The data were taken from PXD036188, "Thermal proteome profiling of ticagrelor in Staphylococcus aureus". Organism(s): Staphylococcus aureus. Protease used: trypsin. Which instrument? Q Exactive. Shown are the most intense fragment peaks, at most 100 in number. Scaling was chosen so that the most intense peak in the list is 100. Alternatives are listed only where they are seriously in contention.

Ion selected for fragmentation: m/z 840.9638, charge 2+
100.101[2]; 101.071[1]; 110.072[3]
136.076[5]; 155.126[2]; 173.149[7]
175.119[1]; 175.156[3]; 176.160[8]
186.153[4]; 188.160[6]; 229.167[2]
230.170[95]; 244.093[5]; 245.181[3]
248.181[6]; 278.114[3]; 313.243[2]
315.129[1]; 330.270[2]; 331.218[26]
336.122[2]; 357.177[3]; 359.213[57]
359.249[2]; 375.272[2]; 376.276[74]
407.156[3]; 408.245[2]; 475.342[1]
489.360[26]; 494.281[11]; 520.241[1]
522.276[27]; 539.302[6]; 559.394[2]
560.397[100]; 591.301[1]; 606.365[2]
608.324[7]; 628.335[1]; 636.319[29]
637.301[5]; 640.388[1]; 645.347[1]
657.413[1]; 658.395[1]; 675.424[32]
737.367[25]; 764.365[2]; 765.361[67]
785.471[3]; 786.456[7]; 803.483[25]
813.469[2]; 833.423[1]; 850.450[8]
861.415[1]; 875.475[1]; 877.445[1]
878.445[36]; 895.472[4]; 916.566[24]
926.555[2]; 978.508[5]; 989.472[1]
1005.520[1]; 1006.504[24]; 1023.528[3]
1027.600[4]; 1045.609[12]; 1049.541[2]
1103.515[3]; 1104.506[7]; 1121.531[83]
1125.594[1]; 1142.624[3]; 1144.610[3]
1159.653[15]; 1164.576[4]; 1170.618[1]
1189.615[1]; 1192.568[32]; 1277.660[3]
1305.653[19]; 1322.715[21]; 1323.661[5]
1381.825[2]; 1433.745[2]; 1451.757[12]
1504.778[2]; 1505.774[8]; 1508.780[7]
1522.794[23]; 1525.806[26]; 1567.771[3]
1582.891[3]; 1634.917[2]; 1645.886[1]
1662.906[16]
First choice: [+229.1629]-EYNELQDALK[+229.1629] (prob. 99%)
Elemental formula: C69[13C]8H123N15[15N]2O24
Theoretical neutral mass: 1679.9136 Da
Explained intensity: 81%
Cleavages seen: 9 of 9
Annotation:
376.276 → y1
489.360 → y2
560.397 → y3
675.424 → y4
803.483 → y5
916.566 → y6
1045.609 → y7
1159.653 → y8
1322.715 → y9
359.213 → b1
522.276 → b2
636.319 → b3
765.361 → b4
878.445 → b5
1006.504 → b6
1121.531 → b7
1192.568 → b8
1305.653 → b9
359.249 → y1-NH3
657.413 → y4-H2O
658.395 → y4-NH3
785.471 → y5-H2O
786.456 → y5-NH3
1027.600 → y7-H2O
1142.624 → y8-NH3
861.415 → b5-NH3
989.472 → b6-NH3
1103.515 → b7-H2O
1104.506 → b7-NH3
331.218 → a1
494.281 → a2
608.324 → a3
737.367 → a4
850.450 → a5
978.508 → a6
1164.576 → a8
1277.660 → a9
244.093 → internal NE
278.114 → internal YN
315.129 → internal QDA
357.177 → internal NEL
407.156 → internal YNE
520.241 → internal YNEL
101.071 → imm(Q)
136.076 → imm(Y)
230.170 → intact tag